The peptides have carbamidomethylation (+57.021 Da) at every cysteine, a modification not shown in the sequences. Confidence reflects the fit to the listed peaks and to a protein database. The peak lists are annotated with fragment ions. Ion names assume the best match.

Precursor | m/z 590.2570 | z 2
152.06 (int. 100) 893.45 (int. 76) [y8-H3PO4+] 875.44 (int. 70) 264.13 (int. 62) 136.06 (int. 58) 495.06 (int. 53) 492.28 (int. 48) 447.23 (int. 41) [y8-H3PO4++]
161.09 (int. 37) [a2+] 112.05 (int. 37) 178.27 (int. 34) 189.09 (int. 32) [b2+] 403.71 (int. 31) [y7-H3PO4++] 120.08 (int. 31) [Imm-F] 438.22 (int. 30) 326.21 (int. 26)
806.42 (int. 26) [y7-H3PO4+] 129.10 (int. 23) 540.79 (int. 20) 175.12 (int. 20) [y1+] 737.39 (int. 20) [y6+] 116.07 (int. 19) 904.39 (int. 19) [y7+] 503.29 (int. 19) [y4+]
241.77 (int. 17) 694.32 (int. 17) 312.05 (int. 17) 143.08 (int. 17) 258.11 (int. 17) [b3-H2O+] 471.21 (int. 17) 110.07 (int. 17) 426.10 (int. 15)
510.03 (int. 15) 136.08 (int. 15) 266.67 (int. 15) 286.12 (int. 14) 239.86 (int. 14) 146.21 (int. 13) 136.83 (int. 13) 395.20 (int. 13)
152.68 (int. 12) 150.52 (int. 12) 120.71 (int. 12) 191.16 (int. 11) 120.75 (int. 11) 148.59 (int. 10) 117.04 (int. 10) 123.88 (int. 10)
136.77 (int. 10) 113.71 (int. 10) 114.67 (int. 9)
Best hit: STSS[+79.9663]FSNLTR
Posterior probability: 95%
Modifications: phosphorylation on S4 | Intensity explained: 28% | Residues the ladder does not order: S1-T2, F5-S6, N7-T9

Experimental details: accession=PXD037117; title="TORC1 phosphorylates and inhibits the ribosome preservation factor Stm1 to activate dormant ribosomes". The study's record names Saccharomyces cerevisiae and Homo sapiens. The instrument was Orbitrap Fusion Lumos.